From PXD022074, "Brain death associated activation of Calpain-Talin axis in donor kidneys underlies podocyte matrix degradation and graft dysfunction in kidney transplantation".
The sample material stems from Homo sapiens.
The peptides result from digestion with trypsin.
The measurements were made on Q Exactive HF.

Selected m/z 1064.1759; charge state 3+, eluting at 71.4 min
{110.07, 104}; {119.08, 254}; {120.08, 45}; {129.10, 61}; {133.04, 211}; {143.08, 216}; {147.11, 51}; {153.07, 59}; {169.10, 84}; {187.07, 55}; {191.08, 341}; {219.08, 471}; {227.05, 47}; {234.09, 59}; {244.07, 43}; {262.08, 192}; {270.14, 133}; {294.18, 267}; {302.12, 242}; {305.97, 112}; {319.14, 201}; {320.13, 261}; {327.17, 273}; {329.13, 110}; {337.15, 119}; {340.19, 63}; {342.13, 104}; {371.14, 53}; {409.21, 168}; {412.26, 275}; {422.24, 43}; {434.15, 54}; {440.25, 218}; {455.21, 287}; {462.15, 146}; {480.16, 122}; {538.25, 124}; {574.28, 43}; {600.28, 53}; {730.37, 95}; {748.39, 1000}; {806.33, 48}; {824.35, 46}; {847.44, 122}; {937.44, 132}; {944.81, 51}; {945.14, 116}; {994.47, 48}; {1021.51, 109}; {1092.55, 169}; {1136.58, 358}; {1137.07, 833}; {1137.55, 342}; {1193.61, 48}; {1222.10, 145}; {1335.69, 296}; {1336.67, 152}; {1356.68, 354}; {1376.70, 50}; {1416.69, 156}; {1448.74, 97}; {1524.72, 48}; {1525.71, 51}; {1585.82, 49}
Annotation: 147.11 = y1 +K; 294.18 = y2 +F; 409.21 = y3 +D; 538.25 = y4 +E; 748.39 = y6 +PL; 847.44 = y7 +V; 1021.51 = y9 +SS; 1092.55 = y10 +A; 1335.69 = y13 +GSV; 1448.74 = y14 +I; 1585.82 = y15 +H; 1136.58 = y21(2+); 219.08 = b2 +SM; 320.13 = b3 +T; 480.16 = b4 +C[Carbamidomethyl]; 806.33 = b8; 129.10 = y1-18; 730.37 = y6-18; 302.12 = b3-18; 462.15 = b4-18; 191.08 = a2; 169.10 = internal PA; 234.09 = internal TC[Carbamidomethyl]-28; 244.07 = internal TC[Carbamidomethyl]-18; 262.08 = internal TC[Carbamidomethyl]; 270.14 = internal PAT; 327.17 = internal PATG; 329.13 = internal C[Carbamidomethyl]PA; 340.19 = internal IPE; 342.13 = internal PED; 440.25 = internal PATGI; 455.21 = internal IPED; 110.07 = imm. H; 120.08 = imm. F; 133.04 = imm. C(cam)
Possible peptides:
1) SMTC[Carbamidomethyl]PATGIPEDMLTHIGSVASSVPLEDFK - 99%
Mods: carbamidomethylation on C4 | Chemical formula: C137H220N34O47S3 | Monoisotopic mass: 3189.5032 Da | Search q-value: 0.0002 | Protein: 2-oxoglutarate dehydrogenase-like, mitochondrial (OGDHL, Q9ULD0) | Order not fixed by the main ion series: S1-M2, P5-G8, P10-T15, G18-V20, P25-L26